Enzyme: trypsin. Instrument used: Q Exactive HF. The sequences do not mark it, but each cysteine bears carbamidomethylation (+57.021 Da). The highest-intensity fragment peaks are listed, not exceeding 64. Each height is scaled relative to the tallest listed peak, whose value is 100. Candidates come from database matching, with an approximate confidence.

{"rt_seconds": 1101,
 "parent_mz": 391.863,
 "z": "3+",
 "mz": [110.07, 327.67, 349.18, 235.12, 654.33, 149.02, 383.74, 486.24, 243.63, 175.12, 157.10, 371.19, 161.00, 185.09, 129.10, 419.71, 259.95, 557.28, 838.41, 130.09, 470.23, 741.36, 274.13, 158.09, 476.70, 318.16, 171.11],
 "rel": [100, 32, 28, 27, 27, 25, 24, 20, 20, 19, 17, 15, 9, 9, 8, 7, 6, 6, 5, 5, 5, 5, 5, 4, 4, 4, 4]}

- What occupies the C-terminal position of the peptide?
  Arginine (R).

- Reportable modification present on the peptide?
  None to report.

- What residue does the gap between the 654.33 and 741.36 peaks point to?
  The separation is 87.03, consistent with serine (S) at residue mass 87.03.

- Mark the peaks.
  110.07 immonium H, 157.10 internal PS-CO, 158.09 y1-NH3, 171.11 a2, 175.12 y1, 185.09 internal PS, 235.12 internal PH, 243.63 y4++, 318.16 b3-H2O, 327.67 y6++, 349.18 y3, 371.19 y7++, 419.71 y8++, 486.24 y4, 557.28 y5, 654.33 y6, 741.36 y7, 838.41 y8

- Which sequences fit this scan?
  * TPHPSPAHSSR | firm